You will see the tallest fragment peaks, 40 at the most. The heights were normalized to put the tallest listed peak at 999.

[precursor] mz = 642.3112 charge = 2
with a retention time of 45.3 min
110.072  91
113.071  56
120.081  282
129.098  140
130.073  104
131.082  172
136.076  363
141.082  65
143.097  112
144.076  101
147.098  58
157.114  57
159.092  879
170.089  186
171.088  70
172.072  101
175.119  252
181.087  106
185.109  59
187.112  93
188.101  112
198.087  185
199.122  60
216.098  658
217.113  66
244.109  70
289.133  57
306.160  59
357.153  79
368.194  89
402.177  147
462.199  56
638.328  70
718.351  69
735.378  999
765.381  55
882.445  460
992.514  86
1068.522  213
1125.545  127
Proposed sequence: [Carbamidomethyl]-TGWFPSNYVR
Match confidence: very likely, 85%
Next best: something else (long shot, 15%)
PTMs: carbamidomethylation on the N-terminus
Chemical formula: C60H82N16O16
Calculated mass: 1282.6095 Da
Error: -1.3 ppm
Share of listed intensity explained: 74%
Cleavages seen: 6 of 9
Observed mass: 1282.608 Da
Order not shown by the fragments: S6-V9
Matched peaks: 175.119 y1 +R, 638.328 y5, 735.378 y6 +P, 368.194 y6^2, 882.445 y7 +F, 1068.522 y8 +W, 1125.545 y9 +G, 216.098 b2 +[Carbamidomethyl]-TG, 402.177 b3 +W, 718.351 y6-NH3, 198.087 b2-H2O, 131.082 a1, 188.101 a2, 244.109 GW internal, 462.199 PSNY internal, 120.081 Imm-F, 136.076 Imm-Y, 159.092 Imm-W

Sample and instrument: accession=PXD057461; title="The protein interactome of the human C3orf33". Species sampled: Homo sapiens. Proteolytic enzyme: trypsin. Source instrument: Q Exactive.